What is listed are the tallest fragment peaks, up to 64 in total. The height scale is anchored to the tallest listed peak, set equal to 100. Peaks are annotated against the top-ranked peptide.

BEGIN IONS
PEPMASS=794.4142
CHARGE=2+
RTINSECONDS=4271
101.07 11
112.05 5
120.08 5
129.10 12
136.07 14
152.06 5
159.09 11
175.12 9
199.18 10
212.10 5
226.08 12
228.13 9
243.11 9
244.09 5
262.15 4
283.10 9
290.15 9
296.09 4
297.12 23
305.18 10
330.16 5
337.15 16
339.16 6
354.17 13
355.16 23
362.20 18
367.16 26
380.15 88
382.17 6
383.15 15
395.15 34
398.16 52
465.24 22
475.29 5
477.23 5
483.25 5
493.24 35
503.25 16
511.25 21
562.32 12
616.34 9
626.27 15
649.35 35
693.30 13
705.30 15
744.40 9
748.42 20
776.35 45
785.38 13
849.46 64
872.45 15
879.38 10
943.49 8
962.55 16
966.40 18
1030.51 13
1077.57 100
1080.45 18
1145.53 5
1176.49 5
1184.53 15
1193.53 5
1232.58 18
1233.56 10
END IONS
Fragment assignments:
1077.57	y11
380.15	b4-18
849.46	y9
398.16	b4
493.24	b5-18
649.35	y7
297.12	b3
511.25	b5
748.42	y8
362.20	y4
962.55	y10
626.27	b6
129.10	y1-18
562.32	y6
101.07	Q immonium
305.18	y3
475.29	y5
483.25	a5
330.16	int TID
Possible sequences:
#1 [-17.0265]-QGQTIDITVSSIGSAK 0.99
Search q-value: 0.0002
Source protein: Flagellar P-ring protein (flgI, Q9KQ14)
Position in protein: 95-110
Taxon: Vibrio cholerae
Measured neutral mass: 1586.814 Da

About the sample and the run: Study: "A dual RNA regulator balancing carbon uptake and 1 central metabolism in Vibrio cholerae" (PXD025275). Organism(s): Vibrio cholerae O1 biovar El Tor str. N16961. Recorded for this sample: material: cell lysate immunoprecipitate; genotype: wild type with SPA-tagged vcdP over-expression plasmid; treatment: anti-FLAG pull-down; medium: LB; time: mid-log phase. The digestion used trypsin. Tandem mass spectra were obtained on Q Exactive Plus by means of HCD fragmentation.